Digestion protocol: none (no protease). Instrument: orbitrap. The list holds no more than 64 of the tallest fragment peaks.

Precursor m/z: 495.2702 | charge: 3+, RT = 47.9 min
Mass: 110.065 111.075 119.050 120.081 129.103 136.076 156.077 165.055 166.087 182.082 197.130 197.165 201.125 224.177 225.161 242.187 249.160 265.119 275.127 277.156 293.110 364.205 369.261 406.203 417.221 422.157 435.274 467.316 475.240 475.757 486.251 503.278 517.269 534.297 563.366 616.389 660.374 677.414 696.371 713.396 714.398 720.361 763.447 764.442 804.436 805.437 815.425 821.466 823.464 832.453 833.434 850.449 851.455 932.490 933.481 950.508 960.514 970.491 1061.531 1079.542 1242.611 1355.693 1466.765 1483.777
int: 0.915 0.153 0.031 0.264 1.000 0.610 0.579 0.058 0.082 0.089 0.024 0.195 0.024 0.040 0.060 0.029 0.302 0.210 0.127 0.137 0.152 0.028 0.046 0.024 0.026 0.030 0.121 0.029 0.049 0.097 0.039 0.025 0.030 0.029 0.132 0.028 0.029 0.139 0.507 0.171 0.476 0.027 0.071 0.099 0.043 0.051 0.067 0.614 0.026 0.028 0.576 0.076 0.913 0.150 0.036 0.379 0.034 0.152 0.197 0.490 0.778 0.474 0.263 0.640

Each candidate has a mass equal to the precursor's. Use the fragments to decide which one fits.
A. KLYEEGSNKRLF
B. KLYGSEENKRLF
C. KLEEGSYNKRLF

Answer: A

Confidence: 0.99
What each peak is:
- 120.08: Imm-F
- 136.08: Imm-Y
- 166.09: y(1)
- 224.18: b(2)-H2O
- 225.16: b(2)-NH3
- 242.19: b(2)
- 422.16: YEE internal
- 435.27: y(3)
- 475.76: y(8)^2
- 517.27: b(4)-NH3
- 534.30: b(4)
- 563.37: y(4)
- 660.37: y(5)-NH3
- 677.41: y(5)
- 720.36: b(6)
- 764.44: y(6)
- 804.44: y(7)-NH3
- 821.47: y(7)
- 932.49: y(8)-H2O
- 933.48: y(8)-NH3
- 950.51: y(8)
- 1061.53: y(9)-H2O
- 1079.54: y(9)
- 1242.61: y(10)
- 1355.69: y(11)